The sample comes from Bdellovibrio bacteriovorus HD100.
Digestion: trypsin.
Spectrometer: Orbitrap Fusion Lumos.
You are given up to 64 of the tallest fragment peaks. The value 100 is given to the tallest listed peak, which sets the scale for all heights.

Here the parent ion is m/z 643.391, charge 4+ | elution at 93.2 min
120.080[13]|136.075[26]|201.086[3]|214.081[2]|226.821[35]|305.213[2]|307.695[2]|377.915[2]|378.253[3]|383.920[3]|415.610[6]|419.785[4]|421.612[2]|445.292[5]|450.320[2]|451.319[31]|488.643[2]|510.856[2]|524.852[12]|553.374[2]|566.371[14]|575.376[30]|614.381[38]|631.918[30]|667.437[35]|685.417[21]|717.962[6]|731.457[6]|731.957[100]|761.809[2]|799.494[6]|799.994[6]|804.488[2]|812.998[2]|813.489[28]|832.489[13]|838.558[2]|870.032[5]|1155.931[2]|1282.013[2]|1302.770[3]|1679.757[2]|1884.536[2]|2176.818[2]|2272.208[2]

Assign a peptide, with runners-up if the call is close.
(+304.21)-K(+304.21)TPLTLAEYLFAYK(+304.21), high

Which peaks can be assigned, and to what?
120.080 (immonium F), 136.075 (immonium Y), 201.086 (internal AE), 305.213 (tag ion), 307.695 (y2^2), 419.785 (b2^2), 451.319 (y1), 524.852 (b4^2), 566.371 (b5-H2O^2), 575.376 (b5^2), 614.381 (y2), 631.918 (b6^2), 667.437 (b7^2), 685.417 (y3), 731.957 (b8^2), 804.488 (b9-H2O^2), 813.489 (b9^2), 832.489 (y4), 838.558 (b2), 870.032 (b10^2)